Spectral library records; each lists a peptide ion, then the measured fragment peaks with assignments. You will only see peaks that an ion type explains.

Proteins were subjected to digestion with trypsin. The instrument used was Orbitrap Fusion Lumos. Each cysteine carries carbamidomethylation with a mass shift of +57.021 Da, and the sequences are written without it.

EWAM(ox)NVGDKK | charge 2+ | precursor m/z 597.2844
129.1021(39) (y1-H2O)
130.0860(11) (y1-NH3)
147.1127(24) (y1)
159.0911(7) (W immonium)
219.0790(5) (internal AM(ox))
257.1967(6) (y2-H2O)
262.0840(7) (internal M(ox)N)
275.2073(57) (y2)
288.1333(52) (a2)
298.1180(47) (b2-H2O)
316.1292(14) (b2)
333.1218(7) (internal AM(ox)N)
361.1531(5) (internal M(ox)NV)
369.1550(39) (b3-H2O)
386.1677(3) (internal NVGD)
387.1663(7) (b3)
390.2341(6) (y3)
400.2171(3) (internal VGDK)
429.2440(4) (y4-H2O)
432.1928(6) (internal AM(ox)NV)
447.2548(48) (y4)
516.1852(15) (b4-H2O)
524.2494(6) (y9-NH3 2+)
546.3236(20) (y5)
630.2346(8) (b5-H2O)
631.2202(3) (b5-NH3)
643.3408(11) (y6-NH3)
660.3658(46) (y6)
729.3002(15) (b6-H2O)
743.4039(29) (y7-CH4SO)
790.3765(4) (y7-NH3)
807.4000(47) (y7)
814.4427(75) (y8-CH4SO)
860.4277(5) (y8-H2O)
861.4196(5) (y8-NH3)
878.4385(100) (y8)
1000.5217(7) (y9-CH4SO)
1047.4551(7) (b9)
Estimated probability: 99%

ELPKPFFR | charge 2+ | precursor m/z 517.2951
102.0545(1) (a1)
120.0803(1) (F immonium)
175.1185(5) (y1)
215.1386(37) (a2)
225.1229(4) (b2-H2O)
226.1545(32) (internal PK)
243.1331(4) (b2)
245.1277(1) (internal PF)
283.6569(3) (y4 2+)
305.1585(1) (y2-NH3)
322.1829(1) (y2)
469.2537(2) (y3)
549.2807(4) (y4-NH3)
566.3075(100) (y4)
694.4025(15) (y5)
774.4333(1) (y6-NH3)
791.4546(96) (y6)
904.5392(4) (y7)
1033.5754(17) (precursor)
Estimated probability: 99%

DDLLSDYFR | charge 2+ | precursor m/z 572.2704
120.0808(3) (F immonium)
136.0749(3) (Y immonium)
158.0920(2) (y1-NH3)
175.1184(13) (y1)
201.1230(4) (internal LS)
203.0660(8) (a2)
229.1179(2) (internal DL)
231.0608(24) (b2)
305.1601(3) (y2-NH3)
316.1498(9) (a3)
322.1845(2) (y2)
344.1439(20) (b3)
366.1313(2) (internal SDY)
468.2222(2) (y3-NH3)
485.2501(27) (y3)
600.2753(10) (y4)
670.2798(2) (y5-NH3)
687.3073(100) (y5)
782.3868(6) (y6-H2O)
800.3912(67) (y6)
913.4744(13) (y7)
Estimated probability: 99%

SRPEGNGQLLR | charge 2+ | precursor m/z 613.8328
175.1187(4) (y1)
227.1140(7) (b2-NH3)
244.1396(4) (b2)
470.2344(2) (b4)
757.4299(4) (y7)
826.3797(3) (b8)
886.4727(1) (y8)
911.4691(2) (a9)
939.4621(3) (b9)
983.5242(19) (y9)
1024.5513(2) (a10)
1052.5488(1) (b10)
1226.6559(100) (precursor)
Estimated probability: 99%